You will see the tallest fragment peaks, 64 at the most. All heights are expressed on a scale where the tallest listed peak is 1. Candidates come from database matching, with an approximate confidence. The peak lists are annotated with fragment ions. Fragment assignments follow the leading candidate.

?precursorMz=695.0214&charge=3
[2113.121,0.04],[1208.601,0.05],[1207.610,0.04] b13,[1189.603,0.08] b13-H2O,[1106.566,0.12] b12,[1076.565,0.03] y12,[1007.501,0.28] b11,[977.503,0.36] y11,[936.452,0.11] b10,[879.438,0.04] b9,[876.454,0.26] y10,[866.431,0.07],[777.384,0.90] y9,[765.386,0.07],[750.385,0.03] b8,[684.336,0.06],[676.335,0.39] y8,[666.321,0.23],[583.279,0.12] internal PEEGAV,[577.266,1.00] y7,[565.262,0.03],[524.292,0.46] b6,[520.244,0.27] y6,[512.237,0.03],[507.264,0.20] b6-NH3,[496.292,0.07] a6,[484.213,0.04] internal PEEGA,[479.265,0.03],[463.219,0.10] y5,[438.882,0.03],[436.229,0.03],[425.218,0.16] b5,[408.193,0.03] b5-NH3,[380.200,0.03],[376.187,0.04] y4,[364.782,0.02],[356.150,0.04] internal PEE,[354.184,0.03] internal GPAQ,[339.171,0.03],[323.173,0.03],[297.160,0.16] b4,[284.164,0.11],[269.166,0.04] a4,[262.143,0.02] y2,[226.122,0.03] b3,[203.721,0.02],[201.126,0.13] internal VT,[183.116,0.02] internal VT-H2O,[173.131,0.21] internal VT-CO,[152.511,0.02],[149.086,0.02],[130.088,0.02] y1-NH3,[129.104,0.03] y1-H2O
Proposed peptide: AGPAQVPEEGAVTVTVGGSGGDK
Match probability: 99%
Intensity explained: 86%; Bonds covered: 17 of 22; Protein match: Leukosialin (SPN, P16150); Species: Homo sapiens

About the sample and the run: Derived from Homo sapiens. Peptides were fragmented with HCD.